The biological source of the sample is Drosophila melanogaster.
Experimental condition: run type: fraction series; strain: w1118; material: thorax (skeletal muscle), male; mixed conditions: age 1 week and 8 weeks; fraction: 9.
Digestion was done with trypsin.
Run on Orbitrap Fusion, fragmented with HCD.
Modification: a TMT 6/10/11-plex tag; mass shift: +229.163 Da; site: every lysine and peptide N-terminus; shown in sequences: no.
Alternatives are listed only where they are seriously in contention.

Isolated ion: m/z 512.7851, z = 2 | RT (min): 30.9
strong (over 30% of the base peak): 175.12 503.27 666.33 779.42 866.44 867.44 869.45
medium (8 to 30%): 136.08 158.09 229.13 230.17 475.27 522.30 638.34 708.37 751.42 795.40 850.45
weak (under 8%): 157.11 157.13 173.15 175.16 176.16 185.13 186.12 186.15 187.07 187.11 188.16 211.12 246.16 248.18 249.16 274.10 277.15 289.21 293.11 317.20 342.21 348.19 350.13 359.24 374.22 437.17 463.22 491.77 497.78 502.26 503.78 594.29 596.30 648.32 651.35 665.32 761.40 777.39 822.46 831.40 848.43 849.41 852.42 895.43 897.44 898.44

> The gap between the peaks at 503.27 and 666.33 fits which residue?
The two peaks differ by 163.06; this matches tyrosine (Y), residue mass 163.06.

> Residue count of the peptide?
Peptide length = 7 residues.

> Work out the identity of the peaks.
175.12 → y1 +R
246.16 → y2 +A
359.24 → y3 +L
522.30 → y4 +Y
651.35 → y5 +E
708.37 → y6 +G
317.20 → b1 +S
374.22 → b2 +G
503.27 → b3 +E
666.33 → b4 +Y
779.42 → b5 +L
850.45 → b6 +A
157.11 → y1-H2O
158.09 → y1-NH3
229.13 → y2-NH3
342.21 → y3-NH3
648.32 → b4-H2O
761.40 → b5-H2O
289.21 → a1
475.27 → a3
638.34 → a4
751.42 → a5
822.46 → a6
503.78 → parent-H2O^2
157.13 → internal-LA-CO
185.13 → internal-LA
187.07 → internal-GE
249.16 → internal-YL-CO
277.15 → internal-YL
293.11 → internal-EY
348.19 → internal-YLA
350.13 → internal-GEY
463.22 → internal-GEYL
136.08 → Imm-Y
230.17 → intact tag

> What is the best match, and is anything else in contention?
SGEYLAR 0.99

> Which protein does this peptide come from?
Hydroxylysine kinase (Hykk, Q8SY12), residues 199 to 205.

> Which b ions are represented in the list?
b1, b2, b3, b4, b5 and b6.